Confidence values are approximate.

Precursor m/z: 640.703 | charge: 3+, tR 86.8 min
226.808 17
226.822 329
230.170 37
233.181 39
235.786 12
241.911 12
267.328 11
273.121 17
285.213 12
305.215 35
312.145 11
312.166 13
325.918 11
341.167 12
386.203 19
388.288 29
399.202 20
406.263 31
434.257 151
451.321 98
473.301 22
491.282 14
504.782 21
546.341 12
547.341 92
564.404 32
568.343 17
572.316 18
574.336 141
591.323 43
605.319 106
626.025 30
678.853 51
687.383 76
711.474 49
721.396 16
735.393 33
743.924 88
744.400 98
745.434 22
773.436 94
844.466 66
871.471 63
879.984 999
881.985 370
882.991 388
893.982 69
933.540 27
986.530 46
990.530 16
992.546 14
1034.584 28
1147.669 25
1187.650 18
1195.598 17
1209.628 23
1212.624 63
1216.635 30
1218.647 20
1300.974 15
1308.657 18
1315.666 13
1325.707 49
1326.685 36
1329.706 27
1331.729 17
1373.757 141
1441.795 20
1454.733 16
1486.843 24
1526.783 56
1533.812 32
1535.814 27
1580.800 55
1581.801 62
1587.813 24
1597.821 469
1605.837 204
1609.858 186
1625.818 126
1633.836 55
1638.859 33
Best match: (tmtpro)-ELPELTAEFIK(tmtpro) with a sodium ion in place of a proton (+21.982 Da) (unlocalised)
Reliability: 0.90
Lower-ranked matches: none
Interpreted peaks: y1 at 451.321, y2 at 564.404, y3 at 711.474, y5 at 933.540, y6 at 1034.584, y7 at 1147.669, y7++ at 574.336, y9 at 1373.757, y9++ at 687.383, y10 at 1486.843, y10++ at 743.924, b1 at 434.257, b2 at 547.341, b4 at 773.436, b8 at 1209.628, a1 at 406.263, tag ion at 305.215

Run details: Enzyme: trypsin. Acquired on Orbitrap Fusion Lumos.